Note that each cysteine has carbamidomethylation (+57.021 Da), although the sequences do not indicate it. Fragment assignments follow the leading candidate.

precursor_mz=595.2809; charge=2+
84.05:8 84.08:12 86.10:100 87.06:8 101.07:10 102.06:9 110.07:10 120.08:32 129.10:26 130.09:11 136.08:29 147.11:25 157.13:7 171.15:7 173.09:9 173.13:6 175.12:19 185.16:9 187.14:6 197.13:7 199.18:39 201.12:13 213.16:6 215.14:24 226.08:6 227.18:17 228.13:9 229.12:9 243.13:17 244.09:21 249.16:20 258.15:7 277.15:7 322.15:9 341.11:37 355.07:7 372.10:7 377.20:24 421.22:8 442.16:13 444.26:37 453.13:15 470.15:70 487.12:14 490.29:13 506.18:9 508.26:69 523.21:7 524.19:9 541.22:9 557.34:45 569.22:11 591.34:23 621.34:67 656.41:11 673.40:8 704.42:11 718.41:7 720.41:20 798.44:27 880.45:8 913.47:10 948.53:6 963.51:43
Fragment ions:
y1 175.12
y2 322.15
y3 421.22
y4 508.26
y5 621.34
y6 720.41
b3 341.11
b4 470.15
b5 569.22
y4-64 444.26
y5-64 557.34
y6-64 656.41
b4-17 453.13
a1 84.05
a4 442.16
immonium L/I 86.10
immonium N 87.06
immonium Q 101.07
immonium E 102.06
Best candidate: [Gln->pyro-Glu]-QDNEVISVM[Oxidation]R
Confidence: 0.99
Also possible: nothing close
Modifications: cyclisation to pyroglutamate on the N-terminus and oxidation on M9; Precursor mass error: +2.3 ppm; Bond coverage: 7 of 9; Order not fixed by the main ion series: Q1-N3

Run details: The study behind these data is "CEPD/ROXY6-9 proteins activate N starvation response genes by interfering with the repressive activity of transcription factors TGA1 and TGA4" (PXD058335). The sample was sourced from Arabidopsis thaliana. Recorded for this sample: strain: Col-0; material: root; treatment: biotin 150 µM, 1 h; extract: streptavidin pull-down of biotinylated proteins. Cleaved with trypsin. The spectra were recorded on Q Exactive HF. These are deconvoluted peaks, so an ion of higher charge, the precursor included, can appear at its 1+ m/z.